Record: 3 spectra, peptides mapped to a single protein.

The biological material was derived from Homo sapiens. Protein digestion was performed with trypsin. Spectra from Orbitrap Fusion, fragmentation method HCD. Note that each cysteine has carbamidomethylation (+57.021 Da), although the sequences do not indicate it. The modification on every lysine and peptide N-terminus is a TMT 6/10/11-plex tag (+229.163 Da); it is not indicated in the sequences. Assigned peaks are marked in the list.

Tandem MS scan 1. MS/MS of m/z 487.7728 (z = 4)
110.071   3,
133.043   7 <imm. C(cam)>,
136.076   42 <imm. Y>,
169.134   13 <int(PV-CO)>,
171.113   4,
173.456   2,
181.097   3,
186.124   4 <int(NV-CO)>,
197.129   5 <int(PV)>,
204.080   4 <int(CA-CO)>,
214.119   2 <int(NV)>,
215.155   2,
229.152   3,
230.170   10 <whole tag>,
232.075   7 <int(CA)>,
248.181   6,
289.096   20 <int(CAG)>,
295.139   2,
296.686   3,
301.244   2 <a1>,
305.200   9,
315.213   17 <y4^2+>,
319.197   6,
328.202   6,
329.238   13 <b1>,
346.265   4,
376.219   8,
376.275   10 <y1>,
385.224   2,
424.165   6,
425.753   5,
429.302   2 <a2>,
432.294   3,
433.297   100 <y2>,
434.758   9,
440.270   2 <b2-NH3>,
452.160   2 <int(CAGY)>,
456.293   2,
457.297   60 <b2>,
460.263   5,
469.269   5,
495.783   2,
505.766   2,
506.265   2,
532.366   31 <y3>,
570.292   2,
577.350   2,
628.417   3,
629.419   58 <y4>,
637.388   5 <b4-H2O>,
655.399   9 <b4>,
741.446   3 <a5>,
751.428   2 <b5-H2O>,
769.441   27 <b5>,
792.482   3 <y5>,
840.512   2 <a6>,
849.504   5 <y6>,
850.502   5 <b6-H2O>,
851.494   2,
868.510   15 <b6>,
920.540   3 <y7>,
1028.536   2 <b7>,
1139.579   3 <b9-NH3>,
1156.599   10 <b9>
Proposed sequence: VQPTNVCAGYPVGK
Estimated confidence: 0.99

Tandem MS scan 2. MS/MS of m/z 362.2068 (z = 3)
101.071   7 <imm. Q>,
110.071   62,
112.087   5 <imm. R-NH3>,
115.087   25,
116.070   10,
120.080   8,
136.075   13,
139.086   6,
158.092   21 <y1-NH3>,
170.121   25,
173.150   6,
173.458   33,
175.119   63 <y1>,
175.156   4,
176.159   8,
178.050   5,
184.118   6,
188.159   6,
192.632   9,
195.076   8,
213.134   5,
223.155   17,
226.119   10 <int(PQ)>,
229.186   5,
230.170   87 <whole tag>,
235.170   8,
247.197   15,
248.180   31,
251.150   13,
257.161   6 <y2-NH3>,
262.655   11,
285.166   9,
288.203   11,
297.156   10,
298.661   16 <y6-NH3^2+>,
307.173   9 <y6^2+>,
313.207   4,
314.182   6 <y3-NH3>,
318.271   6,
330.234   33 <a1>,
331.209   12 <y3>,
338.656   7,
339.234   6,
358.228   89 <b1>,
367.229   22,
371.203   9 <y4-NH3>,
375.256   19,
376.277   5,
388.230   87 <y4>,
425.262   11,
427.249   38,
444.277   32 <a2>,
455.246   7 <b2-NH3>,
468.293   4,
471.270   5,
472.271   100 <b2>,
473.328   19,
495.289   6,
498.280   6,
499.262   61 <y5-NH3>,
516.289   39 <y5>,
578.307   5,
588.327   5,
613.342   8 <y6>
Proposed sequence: QNPQGGVR
Estimated confidence: 0.99

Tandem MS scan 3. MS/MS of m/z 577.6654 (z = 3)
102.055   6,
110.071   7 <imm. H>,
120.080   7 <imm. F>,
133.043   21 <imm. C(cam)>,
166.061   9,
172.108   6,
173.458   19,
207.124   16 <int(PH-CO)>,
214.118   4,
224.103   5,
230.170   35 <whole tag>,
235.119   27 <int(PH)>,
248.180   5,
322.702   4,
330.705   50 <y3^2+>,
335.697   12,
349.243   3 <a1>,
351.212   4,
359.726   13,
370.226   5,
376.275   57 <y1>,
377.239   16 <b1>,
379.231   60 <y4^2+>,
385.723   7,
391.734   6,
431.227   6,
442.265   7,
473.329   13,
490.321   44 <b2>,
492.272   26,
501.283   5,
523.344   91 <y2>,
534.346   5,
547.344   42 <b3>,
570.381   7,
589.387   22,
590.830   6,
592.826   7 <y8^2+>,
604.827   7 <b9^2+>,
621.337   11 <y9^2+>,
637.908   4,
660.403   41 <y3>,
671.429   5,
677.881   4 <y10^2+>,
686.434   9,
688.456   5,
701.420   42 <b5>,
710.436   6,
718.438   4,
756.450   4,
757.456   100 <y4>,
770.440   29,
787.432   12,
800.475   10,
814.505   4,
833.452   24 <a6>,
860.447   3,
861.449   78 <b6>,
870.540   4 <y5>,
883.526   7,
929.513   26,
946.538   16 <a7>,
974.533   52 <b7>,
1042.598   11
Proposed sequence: FIGPGCLPHFK
Estimated confidence: 0.99

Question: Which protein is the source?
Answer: Acrosin (ACR, P10323).

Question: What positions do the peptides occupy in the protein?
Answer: QNPQGGVR (35-42), FIGPGCLPHFK (157-167), VQPTNVCAGYPVGK (219-232).

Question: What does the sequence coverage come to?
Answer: Coverage = 33/421 residues = 8%.